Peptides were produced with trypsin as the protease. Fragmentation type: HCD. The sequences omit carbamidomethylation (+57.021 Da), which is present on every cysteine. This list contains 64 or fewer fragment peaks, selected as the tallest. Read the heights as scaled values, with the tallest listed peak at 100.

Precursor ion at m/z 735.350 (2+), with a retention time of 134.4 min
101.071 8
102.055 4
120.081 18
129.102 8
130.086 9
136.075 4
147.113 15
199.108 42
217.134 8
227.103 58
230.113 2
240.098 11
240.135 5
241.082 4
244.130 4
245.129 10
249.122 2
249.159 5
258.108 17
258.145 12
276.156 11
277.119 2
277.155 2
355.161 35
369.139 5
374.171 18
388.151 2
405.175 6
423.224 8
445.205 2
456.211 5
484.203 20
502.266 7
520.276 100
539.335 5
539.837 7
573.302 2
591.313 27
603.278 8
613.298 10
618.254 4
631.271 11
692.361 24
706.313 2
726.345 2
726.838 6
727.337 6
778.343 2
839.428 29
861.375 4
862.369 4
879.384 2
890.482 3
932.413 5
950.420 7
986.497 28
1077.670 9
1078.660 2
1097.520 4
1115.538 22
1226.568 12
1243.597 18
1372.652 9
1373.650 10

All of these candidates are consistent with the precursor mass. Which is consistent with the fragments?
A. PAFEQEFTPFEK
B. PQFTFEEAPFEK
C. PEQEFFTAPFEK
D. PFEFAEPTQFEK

C; PEQEFFTAPFEK. A count of matched b and y ions gives 7 for A, 9 for B, 18 for C and 7 for D.

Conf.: 99%
Ion assignments:
  520.276 y4
  227.103 b2
  199.108 a2
  355.161 b3
  839.428 y7
  986.497 y8
  591.313 y5
  692.361 y6
  1115.538 y9
  484.203 b4
  120.081 F immonium
  1243.597 y10
  374.171 internal PFE
  258.108 internal EQ
  147.113 y1
  258.145 y2-H2O
  1226.568 y10-NH3
  240.098 internal EQ-H2O
  276.156 y2
  631.271 b5
  613.298 y10-H2O²⁺
  245.129 internal PF
  1373.650 y11+i
  1372.652 y11
  130.086 y1-NH3
  101.071 Q immonium
  129.102 y1-H2O
  423.224 y3
  603.278 a5
  217.134 internal PF-CO
  502.266 y4-H2O
  950.420 b8
  727.337 precursor-NH3²⁺+i
  726.838 precursor-NH3²⁺
  405.175 internal QEF
  932.413 b8-H2O
  456.211 a4
  102.055 E immonium
  861.375 b7-H2O
  1097.520 y9-H2O
  445.205 internal APFE
  573.302 y5-H2O
  726.345 precursor-H2O²⁺
  230.113 internal EQ-CO
  778.343 b6
  249.122 internal FT
  879.384 b7
  277.119 internal EF